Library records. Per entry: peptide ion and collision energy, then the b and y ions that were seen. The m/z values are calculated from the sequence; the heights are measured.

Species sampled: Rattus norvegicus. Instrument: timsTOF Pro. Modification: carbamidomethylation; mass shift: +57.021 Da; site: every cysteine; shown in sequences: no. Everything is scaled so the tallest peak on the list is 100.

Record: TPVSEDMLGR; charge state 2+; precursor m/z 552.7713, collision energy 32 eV
[199.108:7] <b2>;
[232.140:2] <y2>;
[298.176:4] <b3>;
[345.224:4] <y3>;
[385.208:3] <b4>;
[476.265:15] <y4>;
[514.251:1] <b5>;
[591.292:10] <y5>;
[629.278:8] <b6>;
[720.334:17] <y6>;
[760.318:2] <b7>;
[807.367:100] <y7>;
[873.402:3] <b8>;
[906.435:30] <y8>;
[1003.488:12] <y9>

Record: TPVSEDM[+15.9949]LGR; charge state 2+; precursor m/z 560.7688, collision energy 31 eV
[232.140:72] <y2>;
[298.176:33] <b3>;
[492.260:41] <y4>;
[607.287:28] <y5>;
[736.329:39] <y6>;
[776.313:18] <b7>;
[823.361:100] <y7>;
[922.430:27] <y8>;
[946.419:22] <b9>;
[1019.483:10] <y9>

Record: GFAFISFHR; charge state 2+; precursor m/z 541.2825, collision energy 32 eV
[276.134:42] <b3>;
[312.178:27] <y2>;
[423.203:12] <b4>;
[459.246:25] <y3>;
[536.287:20] <b5>;
[546.278:100] <y4>;
[659.362:50] <y5>;
[806.431:94] <y6>;
[877.468:43] <y7>;
[907.446:22] <b8>

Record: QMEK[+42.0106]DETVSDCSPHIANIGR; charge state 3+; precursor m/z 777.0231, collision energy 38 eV
[260.106:38] <b2>;
[389.149:20] <b3>;
[390.727:35] <y7²⁺>;
[439.254:19] <y8²⁺>;
[459.267:35] <y4>;
[482.770:44] <y9²⁺>;
[530.305:37] <y5>;
[559.254:34] <b4>;
[562.785:37] <y10²⁺>;
[620.299:40] <y11²⁺>;
[643.389:43] <y6>;
[663.815:65] <y12²⁺>;
[674.281:31] <b5>;
[683.268:11] <b11²⁺>;
[713.349:49] <y13²⁺>;
[763.873:29] <y14²⁺>;
[780.448:21] <y7>;
[803.324:17] <b6>;
[828.394:40] <y15²⁺>;
[877.500:51] <y8>;
[885.907:100] <y16²⁺>;
[904.372:24] <b7>;
[964.532:17] <y9>;
[970.960:31] <y17²⁺>;
[1003.440:16] <b8>;
[1035.481:54] <y18²⁺>;
[1101.002:26] <y19²⁺>;
[1124.563:39] <y10>;
[1239.590:15] <y11>;
[1326.622:11] <y12>;
[1452.562:17] <b12>

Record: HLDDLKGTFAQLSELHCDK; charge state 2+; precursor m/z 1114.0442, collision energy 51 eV
[366.177:32] <b3>;
[422.170:100] <y3>;
[559.229:21] <y4>;
[594.288:50] <b5>;
[672.313:33] <y5>;
[801.356:39] <y6>;
[888.388:38] <y7>;
[1001.472:55] <y8>

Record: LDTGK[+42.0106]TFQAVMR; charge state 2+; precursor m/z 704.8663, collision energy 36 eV
[229.118:28] <b2>;
[306.159:14] <y2>;
[330.166:17] <b3>;
[387.187:31] <b4>;
[405.228:23] <y3>;
[476.265:24] <y4>;
[557.293:28] <b5>;
[604.324:40] <y5>;
[658.341:42] <b6>;
[751.392:100] <y6>;
[805.409:9] <b7>;
[852.440:60] <y7>;
[933.468:27] <b8>;
[1004.505:12] <b9>;
[1022.545:18] <y8>;
[1079.567:17] <y9>;
[1103.573:4] <b10>;
[1180.614:16] <y10>

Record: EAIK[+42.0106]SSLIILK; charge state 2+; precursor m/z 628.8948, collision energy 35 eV
[201.087:56] <b2>;
[260.197:27] <y2>;
[314.171:22] <b3>;
[373.281:85] <y3>;
[484.277:27] <b4>;
[486.365:29] <y4>;
[571.309:17] <b5>;
[599.449:26] <y5>;
[658.341:17] <b6>;
[686.481:33] <y6>;
[771.425:13] <b7>;
[773.513:100] <y7>;
[884.509:8] <b8>;
[943.619:83] <y8>;
[997.593:24] <b9>;
[1056.703:40] <y9>;
[1127.740:16] <y10>